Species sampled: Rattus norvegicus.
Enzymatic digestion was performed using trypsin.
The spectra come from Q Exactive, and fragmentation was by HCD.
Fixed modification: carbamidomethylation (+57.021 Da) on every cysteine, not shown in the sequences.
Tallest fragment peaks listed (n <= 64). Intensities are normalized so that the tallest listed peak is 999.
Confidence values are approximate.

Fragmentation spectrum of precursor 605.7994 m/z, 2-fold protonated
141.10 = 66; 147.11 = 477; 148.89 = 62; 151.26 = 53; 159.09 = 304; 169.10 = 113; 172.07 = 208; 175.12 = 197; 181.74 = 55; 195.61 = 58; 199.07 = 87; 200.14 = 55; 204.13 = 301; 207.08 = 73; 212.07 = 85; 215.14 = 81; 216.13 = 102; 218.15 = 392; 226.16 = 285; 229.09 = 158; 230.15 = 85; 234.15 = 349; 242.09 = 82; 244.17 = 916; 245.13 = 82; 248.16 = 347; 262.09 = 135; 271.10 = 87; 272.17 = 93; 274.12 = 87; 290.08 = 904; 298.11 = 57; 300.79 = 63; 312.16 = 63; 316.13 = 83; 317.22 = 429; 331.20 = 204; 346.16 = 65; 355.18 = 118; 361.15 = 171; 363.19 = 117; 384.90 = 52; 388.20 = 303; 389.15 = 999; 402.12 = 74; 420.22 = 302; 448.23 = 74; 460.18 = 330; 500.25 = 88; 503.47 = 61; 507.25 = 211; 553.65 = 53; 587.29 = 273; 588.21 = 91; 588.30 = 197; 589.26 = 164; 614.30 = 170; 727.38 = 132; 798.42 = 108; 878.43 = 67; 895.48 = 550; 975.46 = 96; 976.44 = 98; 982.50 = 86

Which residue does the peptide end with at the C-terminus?
R = arginine.

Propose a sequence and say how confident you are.
NGGSPALNNNPR 99%

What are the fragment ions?
ion	m/z
b2	172.07
y1	175.12
b3-NH3	212.07
b3	229.09
y2	272.17
b4-H2O	298.11
b4	316.13
y8 2+	448.23
y4	500.25
y5	614.30
y6	727.38
y7	798.42
y8-NH3	878.43
y8	895.48
y9	982.50